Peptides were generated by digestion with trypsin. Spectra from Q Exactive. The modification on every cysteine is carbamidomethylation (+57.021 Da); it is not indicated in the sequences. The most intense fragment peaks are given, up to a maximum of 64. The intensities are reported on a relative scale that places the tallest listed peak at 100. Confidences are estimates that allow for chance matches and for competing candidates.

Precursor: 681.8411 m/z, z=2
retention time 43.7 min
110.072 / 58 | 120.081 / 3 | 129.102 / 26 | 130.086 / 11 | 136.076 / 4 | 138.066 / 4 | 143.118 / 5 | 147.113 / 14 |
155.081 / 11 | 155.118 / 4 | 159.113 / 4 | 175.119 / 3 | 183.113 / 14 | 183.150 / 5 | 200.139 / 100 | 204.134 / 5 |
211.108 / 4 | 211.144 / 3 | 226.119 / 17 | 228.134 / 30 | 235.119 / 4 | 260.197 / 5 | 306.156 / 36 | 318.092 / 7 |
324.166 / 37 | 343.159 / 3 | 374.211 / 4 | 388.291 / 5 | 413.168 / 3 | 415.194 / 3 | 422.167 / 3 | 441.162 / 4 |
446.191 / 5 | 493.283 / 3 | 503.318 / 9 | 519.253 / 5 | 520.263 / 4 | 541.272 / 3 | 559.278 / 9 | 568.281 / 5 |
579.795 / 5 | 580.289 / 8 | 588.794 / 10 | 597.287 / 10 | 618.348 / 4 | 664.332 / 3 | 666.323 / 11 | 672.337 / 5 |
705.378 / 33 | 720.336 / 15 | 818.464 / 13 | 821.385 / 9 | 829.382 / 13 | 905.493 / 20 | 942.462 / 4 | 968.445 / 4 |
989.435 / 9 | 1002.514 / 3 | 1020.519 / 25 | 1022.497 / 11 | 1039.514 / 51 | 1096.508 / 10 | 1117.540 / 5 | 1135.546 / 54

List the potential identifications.
NLDDSISDDKLK - almost certain, 99%

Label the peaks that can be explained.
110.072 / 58 ? | 120.081 / 3 ? | 129.102 / 26 y1-18 | 130.086 / 11 y1-17 | 136.076 / 4 ? | 138.066 / 4 ? | 143.118 / 5 ? | 147.113 / 14 y1 |
155.081 / 11 ? | 155.118 / 4 ? | 159.113 / 4 ? | 175.119 / 3 ? | 183.113 / 14 ? | 183.150 / 5 ? | 200.139 / 100 a2 | 204.134 / 5 ? |
211.108 / 4 b2-17 | 211.144 / 3 ? | 226.119 / 17 ? | 228.134 / 30 b2 | 235.119 / 4 ? | 260.197 / 5 y2 | 306.156 / 36 ? | 318.092 / 7 internal DDS |
324.166 / 37 ? | 343.159 / 3 b3 | 374.211 / 4 ? | 388.291 / 5 y3 | 413.168 / 3 ? | 415.194 / 3 ? | 422.167 / 3 ? | 441.162 / 4 b4-17 |
446.191 / 5 internal SDDK | 493.283 / 3 ? | 503.318 / 9 y4 | 519.253 / 5 ? | 520.263 / 4 ? | 541.272 / 3 ? | 559.278 / 9 y10-18^2 | 568.281 / 5 y10^2 |
579.795 / 5 ? | 580.289 / 8 ? | 588.794 / 10 ? | 597.287 / 10 ? | 618.348 / 4 y5 | 664.332 / 3 ? | 666.323 / 11 ? | 672.337 / 5 ? |
705.378 / 33 y6 | 720.336 / 15 ? | 818.464 / 13 y7 | 821.385 / 9 ? | 829.382 / 13 ? | 905.493 / 20 y8 | 942.462 / 4 ? | 968.445 / 4 ? |
989.435 / 9 ? | 1002.514 / 3 y9-18 | 1020.519 / 25 y9 | 1022.497 / 11 ? | 1039.514 / 51 ? | 1096.508 / 10 ? | 1117.540 / 5 y10-18 | 1135.546 / 54 y10

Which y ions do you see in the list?
y1, y2, y3, y4, y5, y6, y7, y8, y9 and y10.